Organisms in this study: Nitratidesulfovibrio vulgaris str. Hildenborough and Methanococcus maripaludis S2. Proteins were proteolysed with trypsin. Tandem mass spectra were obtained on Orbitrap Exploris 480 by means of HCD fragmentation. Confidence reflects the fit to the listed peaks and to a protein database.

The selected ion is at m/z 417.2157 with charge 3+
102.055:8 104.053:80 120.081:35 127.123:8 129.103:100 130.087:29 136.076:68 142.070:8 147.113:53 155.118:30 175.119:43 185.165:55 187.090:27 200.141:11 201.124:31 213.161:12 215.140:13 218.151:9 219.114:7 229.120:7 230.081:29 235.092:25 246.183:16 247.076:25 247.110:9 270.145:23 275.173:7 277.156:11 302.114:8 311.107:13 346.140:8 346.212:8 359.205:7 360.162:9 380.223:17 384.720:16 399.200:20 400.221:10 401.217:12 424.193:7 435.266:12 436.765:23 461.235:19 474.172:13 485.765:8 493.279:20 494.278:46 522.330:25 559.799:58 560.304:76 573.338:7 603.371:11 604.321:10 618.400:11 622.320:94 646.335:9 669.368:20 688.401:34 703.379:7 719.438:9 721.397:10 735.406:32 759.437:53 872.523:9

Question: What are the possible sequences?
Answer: MMDIAKVENAK - very strong

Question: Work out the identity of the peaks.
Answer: E immonium (102.055); M immonium (104.053); y1-H2O (129.103); y1-NH3 (130.087); y1 (147.113); y2-H2O (200.141); y2-NH3 (201.124); y2 (218.151); a2 (235.092); int. MDI (360.162); y7++ (380.223); y8++ (436.765); y4 (461.235); y9-NH3++ (485.765); y9++ (494.278); y10++ (559.799); y5 (560.304); y6 (688.401); y7 (759.437); y8 (872.523)

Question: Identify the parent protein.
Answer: Phosphoadenosine phosphosulphate reductase domain-containing protein (MMP1232, Q6LXW4, Methanococcus maripaludis), residues 128 to 138.

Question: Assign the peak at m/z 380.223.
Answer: The m/z 380.223 peak is y7++, meaning the last 7 residues (AKVENAK), charge 2+.